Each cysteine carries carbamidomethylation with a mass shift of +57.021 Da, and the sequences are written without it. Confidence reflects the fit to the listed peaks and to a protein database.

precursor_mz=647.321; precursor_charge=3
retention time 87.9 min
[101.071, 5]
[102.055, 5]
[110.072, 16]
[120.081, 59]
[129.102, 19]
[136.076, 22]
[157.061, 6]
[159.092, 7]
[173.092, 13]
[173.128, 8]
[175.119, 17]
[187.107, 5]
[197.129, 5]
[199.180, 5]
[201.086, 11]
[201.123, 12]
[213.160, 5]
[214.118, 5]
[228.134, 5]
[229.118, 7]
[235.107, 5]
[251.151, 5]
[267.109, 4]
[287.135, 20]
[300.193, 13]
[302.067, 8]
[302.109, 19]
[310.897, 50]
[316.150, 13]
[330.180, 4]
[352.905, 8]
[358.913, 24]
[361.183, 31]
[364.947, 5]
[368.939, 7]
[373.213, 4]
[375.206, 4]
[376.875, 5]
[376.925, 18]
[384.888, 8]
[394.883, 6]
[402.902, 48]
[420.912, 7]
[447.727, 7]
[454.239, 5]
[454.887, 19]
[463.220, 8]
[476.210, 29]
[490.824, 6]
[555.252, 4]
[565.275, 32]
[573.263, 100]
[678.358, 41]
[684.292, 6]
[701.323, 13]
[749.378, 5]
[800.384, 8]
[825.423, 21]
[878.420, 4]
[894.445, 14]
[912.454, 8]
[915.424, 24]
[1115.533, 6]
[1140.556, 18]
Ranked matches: {"HEGLQIFSIDVQPN(+0.98)GER": "99%"}
Theoretical neutral mass: 1938.9436 Da | Intensity explained: 57% | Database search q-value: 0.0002
What each peak is: [(101.071, "immonium Q"), (102.055, "immonium E"), (110.072, "immonium H"), (120.081, "immonium F"), (173.128, "internal SI-CO"), (175.119, "y1"), (201.123, "internal SI"), (228.134, "internal VQ"), (229.118, "internal ID"), (235.107, "internal FS"), (267.109, "b2"), (287.135, "y5 2+"), (316.150, "internal SID"), (361.183, "y3"), (447.727, "b8-H2O 2+"), (463.220, "internal FSID"), (476.210, "y4"), (555.252, "y5-H2O"), (565.275, "b5"), (573.263, "y5"), (678.358, "b6"), (684.292, "y6-NH3"), (701.323, "y6"), (800.384, "y7"), (825.423, "b7"), (894.445, "b8-H2O"), (912.454, "b8"), (915.424, "y8"), (1115.533, "y10")]

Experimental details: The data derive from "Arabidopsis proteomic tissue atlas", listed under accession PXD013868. The specimen is from Arabidopsis thaliana. Recorded for this sample: strain: Columbia-0; genotype: wild type. The proteins underwent trypsin digestion. The spectra come from Q Exactive HF, and fragmentation was by HCD.